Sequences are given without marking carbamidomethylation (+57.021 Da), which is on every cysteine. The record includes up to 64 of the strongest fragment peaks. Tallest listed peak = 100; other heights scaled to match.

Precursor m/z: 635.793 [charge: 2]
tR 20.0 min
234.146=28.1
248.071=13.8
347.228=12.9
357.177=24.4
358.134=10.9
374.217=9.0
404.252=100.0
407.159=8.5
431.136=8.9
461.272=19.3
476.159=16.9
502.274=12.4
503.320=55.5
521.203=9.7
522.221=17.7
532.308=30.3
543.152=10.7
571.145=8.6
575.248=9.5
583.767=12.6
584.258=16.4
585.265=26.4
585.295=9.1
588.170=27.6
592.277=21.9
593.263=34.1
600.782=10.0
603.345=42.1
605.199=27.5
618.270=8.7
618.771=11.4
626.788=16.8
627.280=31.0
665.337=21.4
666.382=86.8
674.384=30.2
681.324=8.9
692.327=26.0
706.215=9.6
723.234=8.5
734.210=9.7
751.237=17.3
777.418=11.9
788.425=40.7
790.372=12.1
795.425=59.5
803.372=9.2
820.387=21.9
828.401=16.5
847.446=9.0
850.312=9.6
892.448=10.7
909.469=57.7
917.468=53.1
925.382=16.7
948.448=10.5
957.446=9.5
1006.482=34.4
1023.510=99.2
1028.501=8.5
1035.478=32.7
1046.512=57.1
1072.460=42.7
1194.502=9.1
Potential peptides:
- SCNNEYVGISK (prob. 99%)
Chemical formula: C52H83N15O20S | Bonds covered: 9 of 10 | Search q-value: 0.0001 | Observed mass: 1269.571 Da | Stretches of unproven order: S10-K11
Labelled peaks: 234.146 = y2+ | 248.071 = b2+ | 347.228 = y3+ | 358.134 = internal NNE | 404.252 = y4+ | 407.159 = internal NEY | 476.159 = b4+ | 503.320 = y5+ | 521.203 = internal NNEY | 583.767 = y10-NH3++ | 588.170 = b5-NH3+ | 592.277 = y10++ | 605.199 = b5+ | 626.788 = precursor-H2O++ | 627.280 = precursor-NH3++ | 666.382 = y6+ | 751.237 = b6-NH3+ | 777.418 = y7-H2O+ | 795.425 = y7+ | 850.312 = b7-NH3+ | 892.448 = y8-NH3+ | 909.469 = y8+ | 1006.482 = y9-NH3+ | 1023.510 = y9+

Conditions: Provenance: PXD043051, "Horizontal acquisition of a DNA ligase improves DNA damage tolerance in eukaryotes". The sample was taken from Adineta vaga. Sample details: material: whole animal soluble protein extract. Proteolysis: trypsin. Run on timsTOF Pro.